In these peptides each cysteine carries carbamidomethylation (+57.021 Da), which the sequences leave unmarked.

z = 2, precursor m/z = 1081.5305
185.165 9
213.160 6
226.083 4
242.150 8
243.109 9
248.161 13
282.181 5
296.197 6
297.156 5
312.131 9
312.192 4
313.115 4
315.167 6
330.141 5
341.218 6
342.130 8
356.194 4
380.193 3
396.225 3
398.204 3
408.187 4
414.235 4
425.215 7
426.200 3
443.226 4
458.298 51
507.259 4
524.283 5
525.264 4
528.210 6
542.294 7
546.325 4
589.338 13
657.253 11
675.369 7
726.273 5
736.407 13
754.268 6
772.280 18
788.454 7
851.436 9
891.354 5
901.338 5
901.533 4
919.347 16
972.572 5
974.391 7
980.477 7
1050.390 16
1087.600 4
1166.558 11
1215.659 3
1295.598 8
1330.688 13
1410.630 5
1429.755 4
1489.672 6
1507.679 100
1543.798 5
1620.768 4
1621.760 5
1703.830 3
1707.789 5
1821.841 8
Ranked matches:
- VLQNSLPDEWEDFMPITK, probability 99%
Mass error: +2.9 ppm
Cleavages seen: 14 of 17
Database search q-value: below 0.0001
Source protein: N-acetyltransferase domain-containing protein (FUT82_12740, A0A0B7GXI5)
Position in protein: 221-238
Precursor neutral mass: 2161.046 Da
Residues the ladder does not order: V1-L2, P15-I16, T17-K18
Assignments:
a2 185.165
b2 213.160
int(LQ) 242.150
int(QN) 243.109
y2 248.161
int(NSL-H2O) 297.156
int(QNS-H2O) 312.131
int(PIT) 312.192
int(NSL) 315.167
int(QNS) 330.141
b3 341.218
int(PDE) 342.130
int(LQN) 356.194
int(LQNS) 443.226
y4 458.298
b5-H2O 524.283
b5-NH3 525.264
int(PDEW) 528.210
b5 542.294
y5 589.338
int(PDEWE) 657.253
y6 736.407
int(PDEWED) 772.280
y7 851.436
y8 980.477
y9 1166.558
y10 1295.598
y11 1410.630
y12-H2O 1489.672
y12 1507.679
y13 1620.768
y13 isotope 1621.760
y14 1707.789
y15 1821.841

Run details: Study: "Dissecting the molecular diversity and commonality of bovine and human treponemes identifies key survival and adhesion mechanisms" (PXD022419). Sample details: organism: Treponema phagedenis; material: cell pellet. Peptides were generated by digestion with trypsin. Data acquired on Q Exactive.